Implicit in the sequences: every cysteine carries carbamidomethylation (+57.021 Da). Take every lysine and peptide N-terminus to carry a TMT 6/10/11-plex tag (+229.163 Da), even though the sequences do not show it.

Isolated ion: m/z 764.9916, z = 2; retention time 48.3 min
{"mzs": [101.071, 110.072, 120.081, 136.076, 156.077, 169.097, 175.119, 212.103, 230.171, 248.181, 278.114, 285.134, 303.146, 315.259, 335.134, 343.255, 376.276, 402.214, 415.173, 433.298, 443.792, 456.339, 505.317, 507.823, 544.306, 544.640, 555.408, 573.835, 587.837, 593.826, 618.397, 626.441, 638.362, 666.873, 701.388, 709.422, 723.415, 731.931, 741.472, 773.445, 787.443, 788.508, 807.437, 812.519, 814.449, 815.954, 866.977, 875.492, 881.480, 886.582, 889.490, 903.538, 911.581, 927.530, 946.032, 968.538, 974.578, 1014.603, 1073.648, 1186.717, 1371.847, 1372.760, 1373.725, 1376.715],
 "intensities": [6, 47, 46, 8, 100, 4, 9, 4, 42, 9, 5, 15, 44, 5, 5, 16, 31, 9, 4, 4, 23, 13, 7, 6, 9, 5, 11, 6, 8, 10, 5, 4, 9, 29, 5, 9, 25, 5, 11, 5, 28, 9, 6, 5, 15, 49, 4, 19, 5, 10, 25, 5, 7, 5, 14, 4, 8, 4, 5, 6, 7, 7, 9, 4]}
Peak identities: intact tag = 230.171, a_1 = 315.259, b_1 = 343.255, y_1 = 376.276, b_2 = 456.339, y_2 = 505.317, b_3 = 555.408, y_3 = 618.397, b_4 = 626.441, b_5 = 741.472, y_5 = 788.508, b_6 = 812.519, y_6 = 903.538, b_7 = 911.581, y_7 = 974.578, y_8 = 1073.648, y_9 = 1186.717
Hits:
  LLVADAVIEK	99%
Theoretical neutral mass: 1527.9642 Da
Error: +2.9 ppm
Intensity explained: 22%
Cleavages seen: 9 of 9
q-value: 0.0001
Source protein: tryptophan--tRNA ligase (Wars2, F1M8H2)
Residues: 313-322
Neutral mass: 1527.969 Da

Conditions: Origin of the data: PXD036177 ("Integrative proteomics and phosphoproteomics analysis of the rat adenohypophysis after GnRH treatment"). The sample was taken from Rattus norvegicus. Conditions of this sample: material: adenohypophysis; multiplexed conditions: negative control and GnRH (gonadorelin) treated. The digestion used trypsin. The instrument in this experiment was Q Exactive HF; ions were fragmented by HCD.